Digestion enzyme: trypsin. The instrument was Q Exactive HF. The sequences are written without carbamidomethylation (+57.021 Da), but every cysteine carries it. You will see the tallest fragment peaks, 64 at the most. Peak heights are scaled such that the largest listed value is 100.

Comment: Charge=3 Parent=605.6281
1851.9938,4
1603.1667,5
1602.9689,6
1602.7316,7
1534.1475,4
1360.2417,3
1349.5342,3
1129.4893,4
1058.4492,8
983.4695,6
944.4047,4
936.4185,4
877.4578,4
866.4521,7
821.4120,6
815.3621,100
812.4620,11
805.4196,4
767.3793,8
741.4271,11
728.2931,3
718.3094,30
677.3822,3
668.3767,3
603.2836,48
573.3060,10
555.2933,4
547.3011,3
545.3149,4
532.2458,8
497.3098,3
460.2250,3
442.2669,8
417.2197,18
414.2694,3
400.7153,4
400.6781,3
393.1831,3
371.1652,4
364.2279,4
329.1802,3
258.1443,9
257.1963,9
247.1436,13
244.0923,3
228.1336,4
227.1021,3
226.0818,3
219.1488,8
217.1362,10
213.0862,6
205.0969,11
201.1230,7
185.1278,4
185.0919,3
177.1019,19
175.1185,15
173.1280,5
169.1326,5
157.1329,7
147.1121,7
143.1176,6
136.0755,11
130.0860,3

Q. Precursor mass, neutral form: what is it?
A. It comes to 1813.862 Da, via (m/z − 1.00728) × 3.

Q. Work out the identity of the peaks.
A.
m/z 175.1185: y1 +R
m/z 417.2197: y3 +NQ
m/z 532.2458: y4 +D
m/z 603.2836: y5 +A
m/z 718.3094: y6 +D
m/z 815.3621: y7 +P
m/z 944.4047: y8 +E
m/z 1058.4492: y9 +N
m/z 1129.4893: y10 +A
m/z 185.1278: b2 +LA
m/z 329.1802: b4 +SG
m/z 442.2669: b5 +L
m/z 573.3060: b6 +M
m/z 555.2933: b6-H2O
m/z 668.3767: b7-H2O
m/z 157.1329: a2
m/z 414.2694: a5
m/z 185.0919: int(PD-CO)
m/z 213.0862: int(PD)
m/z 226.0818: int(NE-H2O)
m/z 227.1021: int(EP)
m/z 244.0923: int(NE)
m/z 258.1443: int(SGL)

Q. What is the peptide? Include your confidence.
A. LASGLMIANEPDADNQR
How sure: 0.99

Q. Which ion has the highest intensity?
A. The peak at m/z 815.3621 is the ion y7, which here means the last 7 residues (PDADNQR), charge 1+.

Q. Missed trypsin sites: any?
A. None.

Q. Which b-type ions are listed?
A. b2, b4, b5 and b6.